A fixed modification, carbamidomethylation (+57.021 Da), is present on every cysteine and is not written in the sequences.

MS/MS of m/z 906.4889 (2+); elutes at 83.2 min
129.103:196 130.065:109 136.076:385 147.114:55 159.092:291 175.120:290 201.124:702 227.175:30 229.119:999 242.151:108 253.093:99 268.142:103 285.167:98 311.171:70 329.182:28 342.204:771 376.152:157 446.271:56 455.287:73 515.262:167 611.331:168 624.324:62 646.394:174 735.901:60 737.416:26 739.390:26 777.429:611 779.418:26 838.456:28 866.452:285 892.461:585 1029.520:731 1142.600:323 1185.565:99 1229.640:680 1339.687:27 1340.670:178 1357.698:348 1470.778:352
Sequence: DLILQSLHDMSLSALR [confident]
Molecular formula: C78H134N22O25S
Matched intensity: 78%
Order taken from the database: D1-L2, S11-L12, S13-L15
Assignments: 175.120 [y1]; 201.124 [a2]; 227.175 [int. LI]; 229.119 [b2]; 242.151 [int. LQ]; 253.093 [int. HD]; 311.171 [int. LQS-18]; 329.182 [int. LQS]; 342.204 [b3]; 446.271 [y4]; 455.287 [b4]; 515.262 [y9^2+]; 646.394 [y6]; 735.901 [y13^2+]; 777.429 [y7]; 892.461 [y8]; 1029.520 [y9]; 1142.600 [y10]; 1229.640 [y11]; 1339.687 [y12-18]; 1340.670 [y12-17]; 1357.698 [y12]; 1470.778 [y13]

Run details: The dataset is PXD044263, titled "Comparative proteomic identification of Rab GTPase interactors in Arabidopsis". Species: Arabidopsis thaliana. Recorded for this sample: strain: Col-0; material: roots; treatment: naphthyl acetic acid; dose: 5 µM; time: 3 days after treatment (17 days growth); medium: 0.3x Murashige and Skoog, 1% sucrose, liquid; extract: anti-GFP co-immunoprecipitation of crosslinked microsomes. The digest was prepared with trypsin. Spectrometer: Q Exactive.